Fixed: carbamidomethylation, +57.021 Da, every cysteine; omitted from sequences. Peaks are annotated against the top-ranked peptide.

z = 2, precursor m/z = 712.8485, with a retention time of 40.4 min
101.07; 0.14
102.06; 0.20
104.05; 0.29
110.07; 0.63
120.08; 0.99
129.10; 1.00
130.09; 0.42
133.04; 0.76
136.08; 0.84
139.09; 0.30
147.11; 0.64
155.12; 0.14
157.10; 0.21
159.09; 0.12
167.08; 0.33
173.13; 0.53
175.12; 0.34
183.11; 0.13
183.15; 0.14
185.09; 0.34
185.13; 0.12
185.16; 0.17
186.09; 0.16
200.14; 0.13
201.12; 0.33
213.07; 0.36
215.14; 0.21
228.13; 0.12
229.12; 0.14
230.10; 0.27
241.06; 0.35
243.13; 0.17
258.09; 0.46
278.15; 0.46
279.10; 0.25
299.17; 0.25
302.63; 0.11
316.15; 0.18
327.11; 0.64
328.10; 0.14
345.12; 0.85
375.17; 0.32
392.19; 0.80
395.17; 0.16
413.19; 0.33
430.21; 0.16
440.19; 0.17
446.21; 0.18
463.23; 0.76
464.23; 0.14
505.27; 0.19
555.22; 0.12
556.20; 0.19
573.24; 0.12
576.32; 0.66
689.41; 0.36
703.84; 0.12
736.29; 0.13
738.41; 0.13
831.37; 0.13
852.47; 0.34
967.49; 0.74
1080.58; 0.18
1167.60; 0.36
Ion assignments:
imm. M: 104.05
y1-H2O: 129.10
y1-NH3: 130.09
a1: 133.04
imm. Y: 136.08
y1: 147.11
int PS-CO: 157.10
int PS-H2O: 167.08
int SI-CO: 173.13
int SI-H2O: 183.11
int PS: 185.09
int LA: 185.13
int AN: 186.09
int SI: 201.12
int ID: 229.12
a2: 230.10
b2: 258.09
y2: 278.15
int DY: 279.10
int LAN: 299.17
int SID: 316.15
b3-H2O: 327.11
b3: 345.12
y3-NH3: 375.17
y3: 392.19
int LANM: 430.21
b4-H2O: 440.19
y4-NH3: 446.21
y4: 463.23
int IDYL: 505.27
b5-H2O: 555.22
b5: 573.24
y5: 576.32
y6: 689.41
prec-H2O++: 703.84
b6: 736.29
b7-H2O: 831.37
y7: 852.47
y8: 967.49
y9: 1080.58
y10: 1167.60
Match: CPSIDYLLANMK (almost certain)
Mass error: -1.1 ppm; Matched intensity: 73%; Bonds covered: 10 of 11; Protein match: Glutathione synthetase (EmuJ_000700600, A0A068YBB2); Precursor neutral mass: 1423.682 Da; Order taken from the database: C1-P2

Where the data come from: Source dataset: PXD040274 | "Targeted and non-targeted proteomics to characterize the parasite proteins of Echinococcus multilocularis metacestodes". The sample originates from Echinococcus multilocularis. Sample conditions: material: metacestode vesicle tissue; method: nanoLC C18, Q Exactive, data-dependent label-free. The digesting enzyme was trypsin. These are HCD spectra.